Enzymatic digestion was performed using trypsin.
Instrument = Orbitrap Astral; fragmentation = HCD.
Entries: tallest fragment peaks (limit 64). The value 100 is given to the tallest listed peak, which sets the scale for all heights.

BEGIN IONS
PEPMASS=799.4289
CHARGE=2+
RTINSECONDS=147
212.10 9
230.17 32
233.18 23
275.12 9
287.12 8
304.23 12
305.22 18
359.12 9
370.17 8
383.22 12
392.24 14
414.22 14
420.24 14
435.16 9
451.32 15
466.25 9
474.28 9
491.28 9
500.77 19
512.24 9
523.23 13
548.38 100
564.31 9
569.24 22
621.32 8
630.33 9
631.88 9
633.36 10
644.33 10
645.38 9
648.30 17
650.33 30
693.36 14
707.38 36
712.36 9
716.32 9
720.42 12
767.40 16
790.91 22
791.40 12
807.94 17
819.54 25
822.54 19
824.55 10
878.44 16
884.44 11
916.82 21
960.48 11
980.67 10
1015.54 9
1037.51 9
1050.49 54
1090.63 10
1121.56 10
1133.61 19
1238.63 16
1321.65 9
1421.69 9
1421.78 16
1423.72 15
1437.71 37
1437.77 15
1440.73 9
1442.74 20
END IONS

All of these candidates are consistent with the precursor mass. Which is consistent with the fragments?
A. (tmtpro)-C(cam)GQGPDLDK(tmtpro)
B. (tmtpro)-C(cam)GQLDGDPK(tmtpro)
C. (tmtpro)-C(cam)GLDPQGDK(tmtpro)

(tmtpro)-C(cam)GQLDGDPK(tmtpro), candidate B. b and y ions with a match: 3 for A, 7 for B and 2 for C.

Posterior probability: 99%
Peak identities: 451.32 -> y1; 548.38 -> y2; 720.42 -> y4; 1133.61 -> y8; 650.33 -> b3; 878.44 -> b5; 1050.49 -> b7; 645.38 -> y3-18; 466.25 -> y6-17^2; 790.91 -> parent-17^2; 305.22 -> whole tag